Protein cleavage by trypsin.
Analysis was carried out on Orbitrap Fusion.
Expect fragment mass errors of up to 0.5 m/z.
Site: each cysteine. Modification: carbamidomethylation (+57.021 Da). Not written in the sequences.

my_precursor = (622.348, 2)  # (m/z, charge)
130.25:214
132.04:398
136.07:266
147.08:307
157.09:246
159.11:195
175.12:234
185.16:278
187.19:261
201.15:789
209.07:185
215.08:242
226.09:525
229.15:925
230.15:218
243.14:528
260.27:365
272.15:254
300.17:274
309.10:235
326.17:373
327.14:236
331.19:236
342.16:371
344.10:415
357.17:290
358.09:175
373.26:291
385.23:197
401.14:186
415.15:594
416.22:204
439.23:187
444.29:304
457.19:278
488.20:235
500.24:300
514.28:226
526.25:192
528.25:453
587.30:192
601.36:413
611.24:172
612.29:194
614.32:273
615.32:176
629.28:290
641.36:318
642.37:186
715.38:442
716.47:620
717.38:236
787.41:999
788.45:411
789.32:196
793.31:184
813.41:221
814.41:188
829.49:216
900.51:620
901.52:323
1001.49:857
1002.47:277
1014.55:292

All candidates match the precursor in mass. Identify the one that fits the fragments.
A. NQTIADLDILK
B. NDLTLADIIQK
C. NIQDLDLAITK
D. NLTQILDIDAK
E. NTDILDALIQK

Candidate A: NQTIADLDILK. The b and y ion matches total 13 for A, 8 for B, 3 for C, 3 for D and 6 for E.

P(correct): 99%
Marked peaks:
| m/z | ion |
|---|---|
| 147.08 | y1+ |
| 215.08 | a2+ |
| 226.09 | b2-NH3+ |
| 243.14 | b2+ |
| 260.27 | y2+ |
| 326.17 | b3-H2O+ |
| 344.10 | b3+ |
| 373.26 | y3+ |
| 439.23 | b4-H2O+ |
| 457.19 | b4+ |
| 488.20 | y4+ |
| 528.25 | b5+ |
| 601.36 | y5+ |
| 716.47 | y6+ |
| 717.38 | y6+ isotope |
| 787.41 | y7+ |
| 788.45 | y7+ isotope |
| 900.51 | y8+ |
| 901.52 | y8+ isotope |
| 1001.49 | y9+ |
| 1002.47 | y9+ isotope |